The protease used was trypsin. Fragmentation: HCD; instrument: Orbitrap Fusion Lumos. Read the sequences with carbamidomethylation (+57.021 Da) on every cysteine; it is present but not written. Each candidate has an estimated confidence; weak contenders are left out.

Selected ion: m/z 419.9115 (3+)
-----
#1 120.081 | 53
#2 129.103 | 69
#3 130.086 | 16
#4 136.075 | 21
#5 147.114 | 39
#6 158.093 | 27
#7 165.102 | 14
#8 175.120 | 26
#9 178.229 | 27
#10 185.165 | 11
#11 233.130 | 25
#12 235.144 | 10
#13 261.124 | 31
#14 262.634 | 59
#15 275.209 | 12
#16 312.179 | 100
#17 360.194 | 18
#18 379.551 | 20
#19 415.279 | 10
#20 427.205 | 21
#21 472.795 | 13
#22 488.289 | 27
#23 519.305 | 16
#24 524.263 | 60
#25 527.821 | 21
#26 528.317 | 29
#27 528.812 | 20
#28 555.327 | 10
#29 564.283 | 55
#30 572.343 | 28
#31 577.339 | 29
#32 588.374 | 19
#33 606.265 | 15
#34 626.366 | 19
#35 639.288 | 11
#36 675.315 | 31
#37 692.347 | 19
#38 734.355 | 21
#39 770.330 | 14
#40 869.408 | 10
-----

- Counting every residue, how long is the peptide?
  Number of residues: 11.

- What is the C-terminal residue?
  It is lysine (K).

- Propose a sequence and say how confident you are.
  NAQDLKEAIKK
Estimated confidence: confident, 99%

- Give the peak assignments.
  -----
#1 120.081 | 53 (n/a)
#2 129.103 | 69 (y1-H2O)
#3 130.086 | 16 (y1-NH3)
#4 136.075 | 21 (n/a)
#5 147.114 | 39 (y1)
#6 158.093 | 27 (a2)
#7 165.102 | 14 (n/a)
#8 175.120 | 26 (n/a)
#9 178.229 | 27 (n/a)
#10 185.165 | 11 (n/a)
#11 233.130 | 25 (n/a)
#12 235.144 | 10 (n/a)
#13 261.124 | 31 (n/a)
#14 262.634 | 59 (n/a)
#15 275.209 | 12 (y2)
#16 312.179 | 100 (n/a)
#17 360.194 | 18 (n/a)
#18 379.551 | 20 (n/a)
#19 415.279 | 10 (y7 2+)
#20 427.205 | 21 (b8-NH3 2+)
#21 472.795 | 13 (y8 2+)
#22 488.289 | 27 (n/a)
#23 519.305 | 16 (n/a)
#24 524.263 | 60 (n/a)
#25 527.821 | 21 (y9-H2O 2+)
#26 528.317 | 29 (n/a)
#27 528.812 | 20 (n/a)
#28 555.327 | 10 (n/a)
#29 564.283 | 55 (n/a)
#30 572.343 | 28 (y10 2+)
#31 577.339 | 29 (n/a)
#32 588.374 | 19 (y5)
#33 606.265 | 15 (n/a)
#34 626.366 | 19 (n/a)
#35 639.288 | 11 (n/a)
#36 675.315 | 31 (n/a)
#37 692.347 | 19 (n/a)
#38 734.355 | 21 (n/a)
#39 770.330 | 14 (n/a)
#40 869.408 | 10 (n/a)
-----
Further peaks fit a co-eluting peptide: KPYVMDPDHR [z=3] - 175.12 [y1]; 312.18 [y2]; 488.29 [b4]; 524.26 [y4]; 639.29 [y5]; 734.36 [b6]; 770.33 [y6]